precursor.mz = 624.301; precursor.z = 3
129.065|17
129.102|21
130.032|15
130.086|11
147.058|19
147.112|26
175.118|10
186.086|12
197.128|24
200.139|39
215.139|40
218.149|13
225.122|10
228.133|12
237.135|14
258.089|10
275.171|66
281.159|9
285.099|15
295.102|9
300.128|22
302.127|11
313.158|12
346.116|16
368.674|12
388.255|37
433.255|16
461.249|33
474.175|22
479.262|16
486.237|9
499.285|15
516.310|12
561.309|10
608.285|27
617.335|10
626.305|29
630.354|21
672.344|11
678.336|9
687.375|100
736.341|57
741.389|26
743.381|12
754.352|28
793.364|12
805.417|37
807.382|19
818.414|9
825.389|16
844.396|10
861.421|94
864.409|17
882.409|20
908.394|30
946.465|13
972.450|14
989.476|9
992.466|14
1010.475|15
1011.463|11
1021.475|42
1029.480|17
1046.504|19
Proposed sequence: EIVHM[+15.9949]QAGQC[+71.0371]GNQIGAK 90%
Modifications: oxidation on M5 and propionamide on C10
Calculated monoisotopic mass: 1869.8826 Da
Matched intensity: 71%
Precursor neutral mass: 1869.881 Da
Order taken from the database: E1-H4, M5-Q6
Assigned peaks: 129.07 AG internal, 129.10 y1-H2O, 130.09 y1-NH3, 147.11 y1, 186.09 GQ internal, 200.14 y2-H2O, 215.14 a2, 218.15 y2, 225.12 b2-H2O, 237.14 VH internal, 275.17 y3, 285.10 HM[+15.9949] internal, 300.13 GNQ internal, 346.12 C[+71.0371]GN internal, 368.67 b6-H2O 2+, 388.26 y4, 461.25 b4-H2O, 474.18 QC[+71.0371]GN internal, 479.26 b4, 499.29 y5-NH3, 516.31 y5, 608.29 b5-H2O, 630.35 y6, 687.38 y7, 736.34 b6-H2O, 754.35 b6, 807.38 b7-H2O, 818.41 b8-CH4SO, 825.39 b7, 844.40 y8-NH3, 861.42 y8, 864.41 b8-H2O, 882.41 b8, 946.47 b9-CH4SO, 972.45 y9-NH3, 989.48 y9, 992.47 b9-H2O, 1010.48 b9, 1029.48 y10-NH3, 1046.50 y10

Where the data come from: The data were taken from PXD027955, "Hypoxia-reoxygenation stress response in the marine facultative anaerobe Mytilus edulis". The sample analysed here came from Mytilus edulis. Sample details: material: digestive gland mitochondria; extract: phosphoprotein enrichment; treatment: hypoxia-reoxygenation (10 min anoxia, 15 min reoxygenation). The proteins were cleaved with trypsin. Mass spectrometer: Q Exactive.